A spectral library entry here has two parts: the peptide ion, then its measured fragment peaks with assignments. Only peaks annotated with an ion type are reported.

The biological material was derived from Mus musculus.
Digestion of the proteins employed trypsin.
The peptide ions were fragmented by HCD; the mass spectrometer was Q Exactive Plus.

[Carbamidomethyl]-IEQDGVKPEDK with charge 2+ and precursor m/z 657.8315
101.071 137 Imm-Q
102.055 40 Imm-E
129.102 265 y1-H2O
130.085 62 y1-NH3
143.117 999 a1
147.112 137 y1
171.111 62 b1
227.100 49 int. PE
230.113 210 int. EQ-CO
258.106 54 int. EQ
262.139 95 y2
272.159 341 a2
300.155 204 b2
342.127 44 int. PED
428.208 38 b3
488.235 357 y4
499.738 48 y9-NH3^2
616.329 76 y5
772.419 138 y7
887.441 144 y8
998.478 157 y9-NH3
1015.506 69 y9
1144.556 86 y10
ID confidence: 85%